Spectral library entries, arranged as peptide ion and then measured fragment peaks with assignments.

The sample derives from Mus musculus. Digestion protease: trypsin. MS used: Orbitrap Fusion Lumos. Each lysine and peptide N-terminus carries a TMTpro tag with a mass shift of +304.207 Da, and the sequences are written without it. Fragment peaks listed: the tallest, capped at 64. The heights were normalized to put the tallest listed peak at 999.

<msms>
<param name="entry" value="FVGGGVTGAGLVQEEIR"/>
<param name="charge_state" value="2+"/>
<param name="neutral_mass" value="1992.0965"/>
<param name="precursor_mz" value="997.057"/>
<ms2>
<peak mz="452.283" intensity="999" annotation="b1"/>
<peak mz="1832.971" intensity="844"/>
<peak mz="1442.758" intensity="713" annotation="y15"/>
<peak mz="1541.828" intensity="496" annotation="y16"/>
<peak mz="288.203" intensity="390" annotation="y2"/>
<peak mz="1831.970" intensity="343"/>
<peak mz="305.214" intensity="339" annotation="whole tag"/>
<peak mz="175.119" intensity="336" annotation="y1"/>
<peak mz="551.352" intensity="298" annotation="b2"/>
<peak mz="1172.626" intensity="293" annotation="y11"/>
<peak mz="424.288" intensity="282" annotation="a1"/>
<peak mz="1385.738" intensity="242" annotation="y14"/>
<peak mz="1071.582" intensity="240" annotation="y10"/>
<peak mz="230.170" intensity="232"/>
<peak mz="722.415" intensity="202" annotation="b5"/>
<peak mz="1688.902" intensity="188"/>
<peak mz="522.315" intensity="183"/>
<peak mz="821.485" intensity="166" annotation="b6"/>
<peak mz="1107.616" intensity="164" annotation="b10"/>
<peak mz="1763.937" intensity="139"/>
<peak mz="1815.957" intensity="133"/>
<peak mz="417.246" intensity="122" annotation="y3"/>
<peak mz="523.357" intensity="117" annotation="a2"/>
<peak mz="1818.962" intensity="112"/>
<peak mz="943.521" intensity="111" annotation="y8"/>
<peak mz="665.393" intensity="108" annotation="b4"/>
<peak mz="674.347" intensity="105" annotation="y5"/>
<peak mz="1220.692" intensity="103" annotation="b11"/>
<peak mz="979.543" intensity="96"/>
<peak mz="793.487" intensity="95" annotation="a6"/>
<peak mz="1271.693" intensity="94" annotation="y12"/>
<peak mz="773.414" intensity="94" annotation="y6"/>
<peak mz="158.092" intensity="90" annotation="y1-17"/>
<peak mz="922.533" intensity="87" annotation="b7"/>
<peak mz="233.180" intensity="84"/>
<peak mz="608.372" intensity="84" annotation="b3"/>
<peak mz="1320.787" intensity="73"/>
<peak mz="1760.935" intensity="72"/>
<peak mz="451.320" intensity="69"/>
<peak mz="1865.984" intensity="69"/>
<peak mz="953.553" intensity="68"/>
<peak mz="248.193" intensity="68"/>
<peak mz="1050.588" intensity="66" annotation="b9"/>
<peak mz="110.071" intensity="65"/>
<peak mz="1861.995" intensity="63"/>
<peak mz="657.320" intensity="62" annotation="y5-17"/>
<peak mz="1793.971" intensity="61"/>
<peak mz="769.418" intensity="61"/>
<peak mz="758.402" intensity="58"/>
<peak mz="258.109" intensity="58" annotation="int QE"/>
<peak mz="756.388" intensity="58" annotation="y6-17"/>
<peak mz="1813.950" intensity="57"/>
<peak mz="554.312" intensity="56"/>
<peak mz="1790.945" intensity="55"/>
<peak mz="1374.921" intensity="50"/>
<peak mz="1328.718" intensity="50" annotation="y13"/>
<peak mz="645.364" intensity="50"/>
<peak mz="1862.965" intensity="50"/>
<peak mz="747.394" intensity="48"/>
<peak mz="1706.933" intensity="47"/>
<peak mz="601.840" intensity="46"/>
<peak mz="510.273" intensity="46"/>
<peak mz="1567.633" intensity="45"/>
<peak mz="858.444" intensity="45"/>
</ms2>
</msms>
Posterior probability: 99%